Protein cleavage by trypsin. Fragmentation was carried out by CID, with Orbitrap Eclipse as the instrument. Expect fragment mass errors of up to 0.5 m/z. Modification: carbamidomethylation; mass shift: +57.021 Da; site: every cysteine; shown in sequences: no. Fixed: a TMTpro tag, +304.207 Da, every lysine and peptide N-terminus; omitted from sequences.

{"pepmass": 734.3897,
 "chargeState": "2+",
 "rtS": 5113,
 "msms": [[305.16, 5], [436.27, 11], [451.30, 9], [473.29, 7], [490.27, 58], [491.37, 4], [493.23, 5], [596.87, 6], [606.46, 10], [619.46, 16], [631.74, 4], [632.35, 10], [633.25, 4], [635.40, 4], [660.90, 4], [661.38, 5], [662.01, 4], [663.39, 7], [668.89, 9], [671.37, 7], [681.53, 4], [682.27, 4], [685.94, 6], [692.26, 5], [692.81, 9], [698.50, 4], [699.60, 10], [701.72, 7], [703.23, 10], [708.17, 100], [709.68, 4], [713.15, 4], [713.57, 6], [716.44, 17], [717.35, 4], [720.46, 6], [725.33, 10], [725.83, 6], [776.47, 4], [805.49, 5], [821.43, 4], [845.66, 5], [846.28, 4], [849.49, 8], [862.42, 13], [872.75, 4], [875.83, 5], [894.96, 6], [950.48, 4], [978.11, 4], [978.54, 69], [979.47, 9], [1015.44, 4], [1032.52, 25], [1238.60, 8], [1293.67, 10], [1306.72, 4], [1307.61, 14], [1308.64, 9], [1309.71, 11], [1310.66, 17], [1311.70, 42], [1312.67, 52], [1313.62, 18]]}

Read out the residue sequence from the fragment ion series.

The precursor has m/z 734.3897 and charge 2+, which gives a neutral mass of 1466.765 Da.

Beginning at water plus a proton (19.018), read the y ions from the C-terminus:
y? 490.27: +471.25 = a gap, not read here
y? 619.46: +129.19 = E
y? 805.49: +186.03 = W
y? 862.42: +56.93 = G
y? 1032.52: +170.10 = a gap, perhaps A + V, or G + L/I
From the final y ion to the full peptide (MH+): 435.25 = M with the terminal +304.21

b-ion ladder, read starting at the N-terminus, from a single proton (1.007):
b1 436.27: +435.26 = M with the terminal +304.21
b2 493.23: +56.96 = G
b3 606.46: +113.23 = L/I
b4 663.39: +56.93 = G
b5 849.49: +186.10 = W
b6 978.54: +129.05 = E
b? 1293.67: +315.13 = a gap, perhaps E + W
How far from the last b ion to MH+ minus water? 156.09 = R

From these steps alone: MGLGWE<315.13>R. L = Leu or Ile.

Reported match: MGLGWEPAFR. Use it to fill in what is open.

315.13 = PAF (calculated 315.158)
The whole peptide comes to 1466.766 Da, against 1466.765 measured.

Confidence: high, 99%
Labelled peaks:
* 305.16 = y2-NH3
* 436.27 = b1
* 473.29 = y4-NH3
* 490.27 = y4
* 491.37 = y4 13C
* 493.23 = b2
* 606.46 = b3
* 619.46 = y5
* 635.40 = a4
* 663.39 = b4
* 725.33 = parent-H2O²⁺
* 805.49 = y6
* 849.49 = b5
* 862.42 = y7
* 950.48 = a6
* 978.54 = b6
* 979.47 = b6 13C
* 1015.44 = y9-NH3
* 1032.52 = y9
* 1293.67 = b9